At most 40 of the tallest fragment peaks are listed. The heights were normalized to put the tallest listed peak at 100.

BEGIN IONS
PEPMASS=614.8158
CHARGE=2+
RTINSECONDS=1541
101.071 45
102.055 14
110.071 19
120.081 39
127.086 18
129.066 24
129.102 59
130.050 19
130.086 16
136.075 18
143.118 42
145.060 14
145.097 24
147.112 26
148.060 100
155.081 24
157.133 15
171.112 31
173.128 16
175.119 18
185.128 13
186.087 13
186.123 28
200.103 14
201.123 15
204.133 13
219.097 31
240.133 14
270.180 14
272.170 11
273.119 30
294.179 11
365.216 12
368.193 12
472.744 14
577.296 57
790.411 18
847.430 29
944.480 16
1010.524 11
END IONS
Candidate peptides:
  VAGGPGGGVPDAFK - 0.90
Molecular formula: C55H85N15O17
Precursor mass error: -6.3 ppm
Bonds covered: 8 of 13
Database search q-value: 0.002
Peak identities: [(120.081, "Imm-F"), (129.102, "y1-H2O"), (130.086, "y1-NH3"), (143.118, "a2"), (147.112, "y1"), (171.112, "b2"), (186.087, "internal AGG"), (294.179, "y2"), (365.216, "y3"), (368.193, "internal PGGGV"), (472.744, "y10^2+"), (577.296, "y5"), (790.411, "y8"), (847.430, "y9"), (944.480, "y10")]

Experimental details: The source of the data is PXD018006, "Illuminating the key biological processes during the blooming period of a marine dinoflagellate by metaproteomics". The sample was prepared from Prorocentrum donghaiense. Digested with trypsin. Data were collected with HCD fragmentation on Q Exactive HF.